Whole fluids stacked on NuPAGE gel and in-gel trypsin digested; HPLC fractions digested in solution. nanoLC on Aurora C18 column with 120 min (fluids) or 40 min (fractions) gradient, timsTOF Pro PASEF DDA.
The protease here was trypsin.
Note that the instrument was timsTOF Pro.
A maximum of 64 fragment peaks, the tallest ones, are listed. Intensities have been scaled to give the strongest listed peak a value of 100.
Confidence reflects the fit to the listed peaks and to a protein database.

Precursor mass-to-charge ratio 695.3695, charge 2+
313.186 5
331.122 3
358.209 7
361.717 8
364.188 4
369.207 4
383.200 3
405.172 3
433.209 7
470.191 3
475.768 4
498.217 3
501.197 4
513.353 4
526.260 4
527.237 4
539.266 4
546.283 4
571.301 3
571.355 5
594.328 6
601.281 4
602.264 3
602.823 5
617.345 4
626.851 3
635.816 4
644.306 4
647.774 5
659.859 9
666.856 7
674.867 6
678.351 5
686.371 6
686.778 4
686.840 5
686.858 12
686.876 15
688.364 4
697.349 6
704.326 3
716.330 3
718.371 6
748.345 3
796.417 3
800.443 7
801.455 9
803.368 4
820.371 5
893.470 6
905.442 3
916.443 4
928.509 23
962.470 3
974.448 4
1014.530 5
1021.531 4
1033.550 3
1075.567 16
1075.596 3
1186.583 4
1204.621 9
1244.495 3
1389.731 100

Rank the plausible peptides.
GKEFGATELVNPK
Probability: 99%
Also possible: none

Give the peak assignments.
358.209 y_3 | 405.172 int(EFGA) | 602.823 y_11++ | 666.856 y_12++ | 686.371 precursor-H2O++ | 686.858 precursor-NH3++ | 800.443 y_7 | 803.368 b_8-NH3 | 820.371 b_8 | 916.443 b_9-NH3 | 928.509 y_9 | 1014.530 b_10-H2O | 1075.567 y_10 | 1204.621 y_11 | 1389.731 precursor

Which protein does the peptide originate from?
S-(hydroxymethyl)glutathione dehydrogenase (A0A8C7PQ88, Oncorhynchus mykiss), residues 238 to 250; it is shared, with other genes numbering 8.

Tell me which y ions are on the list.
y3, y7, y9, y10, y11 and y12.